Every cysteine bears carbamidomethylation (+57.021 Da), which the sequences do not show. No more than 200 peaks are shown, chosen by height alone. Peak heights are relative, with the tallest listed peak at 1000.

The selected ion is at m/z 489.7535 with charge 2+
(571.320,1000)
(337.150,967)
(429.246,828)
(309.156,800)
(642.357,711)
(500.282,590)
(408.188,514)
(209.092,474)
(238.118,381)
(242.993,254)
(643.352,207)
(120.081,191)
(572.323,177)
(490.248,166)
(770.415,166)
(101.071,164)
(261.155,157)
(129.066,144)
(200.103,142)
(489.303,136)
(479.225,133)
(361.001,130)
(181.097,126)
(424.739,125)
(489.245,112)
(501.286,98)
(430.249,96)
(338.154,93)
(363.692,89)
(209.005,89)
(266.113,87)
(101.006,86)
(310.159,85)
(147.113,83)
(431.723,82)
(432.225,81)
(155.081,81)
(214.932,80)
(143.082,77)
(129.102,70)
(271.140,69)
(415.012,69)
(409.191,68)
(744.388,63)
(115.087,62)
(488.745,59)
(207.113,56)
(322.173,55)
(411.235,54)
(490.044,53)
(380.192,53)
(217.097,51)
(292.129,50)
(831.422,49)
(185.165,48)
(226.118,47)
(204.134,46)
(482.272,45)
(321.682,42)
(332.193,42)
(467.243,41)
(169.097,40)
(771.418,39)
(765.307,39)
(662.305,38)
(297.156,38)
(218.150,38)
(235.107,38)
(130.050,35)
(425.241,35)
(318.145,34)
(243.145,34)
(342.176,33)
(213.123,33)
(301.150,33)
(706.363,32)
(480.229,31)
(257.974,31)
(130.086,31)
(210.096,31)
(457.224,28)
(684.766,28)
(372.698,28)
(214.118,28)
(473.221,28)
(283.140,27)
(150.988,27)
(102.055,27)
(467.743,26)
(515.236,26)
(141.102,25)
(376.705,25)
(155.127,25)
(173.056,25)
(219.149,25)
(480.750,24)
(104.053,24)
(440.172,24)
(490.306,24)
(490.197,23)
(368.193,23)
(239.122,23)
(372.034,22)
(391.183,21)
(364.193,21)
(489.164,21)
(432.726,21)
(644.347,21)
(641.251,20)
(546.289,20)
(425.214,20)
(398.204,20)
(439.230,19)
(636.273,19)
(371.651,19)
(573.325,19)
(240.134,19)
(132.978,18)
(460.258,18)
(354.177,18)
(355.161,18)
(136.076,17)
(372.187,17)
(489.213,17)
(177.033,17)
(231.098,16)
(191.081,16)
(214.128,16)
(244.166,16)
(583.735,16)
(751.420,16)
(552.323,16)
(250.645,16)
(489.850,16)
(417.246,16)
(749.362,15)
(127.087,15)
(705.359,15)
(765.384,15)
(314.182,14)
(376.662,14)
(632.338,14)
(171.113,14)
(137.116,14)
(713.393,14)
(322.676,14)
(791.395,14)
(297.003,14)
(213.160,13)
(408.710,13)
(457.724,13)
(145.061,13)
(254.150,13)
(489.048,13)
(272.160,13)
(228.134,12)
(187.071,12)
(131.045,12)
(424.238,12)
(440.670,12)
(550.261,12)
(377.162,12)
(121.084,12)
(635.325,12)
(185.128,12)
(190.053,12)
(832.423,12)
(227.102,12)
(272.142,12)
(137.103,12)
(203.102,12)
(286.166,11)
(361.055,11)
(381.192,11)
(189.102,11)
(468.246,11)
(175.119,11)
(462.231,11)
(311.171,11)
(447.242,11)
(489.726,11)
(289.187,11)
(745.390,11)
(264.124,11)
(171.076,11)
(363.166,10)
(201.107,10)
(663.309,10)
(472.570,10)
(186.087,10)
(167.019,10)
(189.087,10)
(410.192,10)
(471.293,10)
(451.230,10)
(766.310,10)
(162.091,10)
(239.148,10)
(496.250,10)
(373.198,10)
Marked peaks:
m/z 147.11: y1 +K
m/z 204.13: y2 +G
m/z 261.16: y3 +G
m/z 332.19: y4 +A
m/z 429.25: y5 +P
m/z 500.28: y6 +A
m/z 250.65: y6^2
m/z 571.32: y7 +A
m/z 286.17: y7^2
m/z 642.36: y8 +A
m/z 321.68: y8^2
m/z 713.39: y9 +A
m/z 770.42: y10 +G
m/z 209.09: b2 +(pyro)-QP
m/z 266.11: b3 +G
m/z 337.15: b4 +A
m/z 408.19: b5 +A
m/z 479.23: b6 +A
m/z 550.26: b7 +A
m/z 129.10: y1-18
m/z 130.09: y1-17
m/z 243.15: y3-18
m/z 314.18: y4-18
m/z 191.08: b2-18
m/z 181.10: a2
m/z 238.12: a3
m/z 309.16: a4
m/z 380.19: a5
m/z 451.23: a6
m/z 480.75: precursor-18^2
m/z 115.09: int. AA-28
m/z 127.09: int. PG-28
m/z 129.07: int. GA
m/z 141.10: int. AP-28
m/z 143.08: int. AA
m/z 155.08: int. PG
m/z 169.10: int. AP
m/z 186.09: int. AGG
m/z 200.10: int. GAA
m/z 214.12: int. AAA
m/z 226.12: int. PGA
m/z 240.13: int. AAP
m/z 271.14: int. GAAA
m/z 283.14: int. PAGG
m/z 297.16: int. PGAA
m/z 311.17: int. AAAP
m/z 368.19: int. PGAAA
m/z 439.23: int. PGAAAA
m/z 101.07: immonium Q
m/z 201.11: int. GAA isotope
m/z 210.10: b2 isotope
m/z 239.12: a3 isotope
m/z 272.14: int. GAAA isotope
m/z 310.16: a4 isotope
m/z 338.15: b4 isotope
m/z 381.19: a5 isotope
m/z 409.19: b5 isotope
m/z 410.19: b5 2nd isotope
m/z 430.25: y5 isotope
m/z 480.23: b6 isotope
m/z 501.29: y6 isotope
m/z 572.32: y7 isotope
m/z 573.33: y7 2nd isotope
m/z 771.42: y10 isotope
Putative peptide: (pyro)-QPGAAAAPAGGK, 0.99
Modified residues: cyclisation to pyroglutamate on the N-terminus
Chemical formula: C42H67N13O14
Bonds covered: 10 of 11
From protein: SWI/SNF-related matrix-associated actin-dependent regulator of chromatin subfamily E member 1-related (HMG20B, Q9P0W2)
Species: Homo sapiens
Precursor neutral mass: 977.492 Da

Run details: Sample species: Homo sapiens. The sample: material: cells; strain: 143B.TK- and its rho0 derivative (mixed); method: SILAC labelling, Q Exactive; silac mix: rho0 cells versus parental 143B.TK- cells. The enzyme used for digestion was trypsin. Fragmentation type: HCD.